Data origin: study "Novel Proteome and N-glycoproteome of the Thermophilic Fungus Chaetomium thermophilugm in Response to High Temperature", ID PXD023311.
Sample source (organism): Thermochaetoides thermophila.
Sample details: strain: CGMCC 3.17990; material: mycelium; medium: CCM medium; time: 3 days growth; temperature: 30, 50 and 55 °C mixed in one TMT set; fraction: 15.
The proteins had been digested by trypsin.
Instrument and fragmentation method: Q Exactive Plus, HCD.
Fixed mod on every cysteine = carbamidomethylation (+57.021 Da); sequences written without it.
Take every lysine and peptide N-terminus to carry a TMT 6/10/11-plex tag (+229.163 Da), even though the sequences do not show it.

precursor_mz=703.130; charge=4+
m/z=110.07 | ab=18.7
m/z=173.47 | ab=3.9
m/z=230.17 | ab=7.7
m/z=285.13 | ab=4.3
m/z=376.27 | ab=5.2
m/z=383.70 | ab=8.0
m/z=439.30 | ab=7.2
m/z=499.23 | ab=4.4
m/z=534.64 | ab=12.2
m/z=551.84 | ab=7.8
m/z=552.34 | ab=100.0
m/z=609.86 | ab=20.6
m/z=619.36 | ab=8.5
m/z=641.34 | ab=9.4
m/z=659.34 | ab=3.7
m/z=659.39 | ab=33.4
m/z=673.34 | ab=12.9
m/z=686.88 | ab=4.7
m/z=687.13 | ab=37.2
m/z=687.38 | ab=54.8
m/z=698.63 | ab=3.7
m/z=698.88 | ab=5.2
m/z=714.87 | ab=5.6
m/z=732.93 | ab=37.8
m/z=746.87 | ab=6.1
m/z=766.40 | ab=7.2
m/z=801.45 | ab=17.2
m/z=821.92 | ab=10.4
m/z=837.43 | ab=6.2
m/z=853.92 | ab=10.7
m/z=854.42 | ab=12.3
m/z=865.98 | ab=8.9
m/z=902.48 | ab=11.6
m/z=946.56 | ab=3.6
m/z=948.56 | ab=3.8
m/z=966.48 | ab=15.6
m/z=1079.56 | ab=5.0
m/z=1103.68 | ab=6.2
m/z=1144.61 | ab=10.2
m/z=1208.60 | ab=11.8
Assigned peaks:
m/z 376.27: y1+ +K
m/z 439.30: y4++ +SGK
m/z 1103.68: y6+ +PE
m/z 552.34: y6++
m/z 609.86: y7++ +D
m/z 659.39: y8++ +V
m/z 732.93: y9++ +F
m/z 801.45: y10++ +H
m/z 534.64: y10+++
m/z 865.98: y11++ +E
m/z 619.36: b3+ +EFL
m/z 766.40: b4+ +M[+15.9949]
m/z 837.43: b5+ +A
m/z 966.48: b6+ +E
m/z 1079.56: b7+ +I
m/z 1208.60: b8+ +E
m/z 673.34: b9++ +H
m/z 746.87: b10++ +F
m/z 853.92: b12++ +VD
m/z 902.48: b6-CH4SO+
m/z 1144.61: b8-CH4SO+
m/z 687.13: prec-CH4SO++++
m/z 698.63: prec-H2O++++
m/z 698.88: prec-NH3++++
m/z 285.13: internal HF
m/z 499.23: internal HFVD
m/z 110.07: Imm-H
m/z 230.17: tag ion
m/z 687.38: prec-CH4SO++++ M+1
m/z 854.42: b12++ M+1
Candidate sequences:
1) EFLM[+15.9949]AEIEHFVDPESGKK - 0.99
Mods: oxidation on M4
Explained intensity: 89%
Bond coverage: 12 of 17
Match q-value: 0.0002
Measured neutral mass: 2808.491 Da
Residues the ladder does not order: E1-L3, P13-E14, S15-K17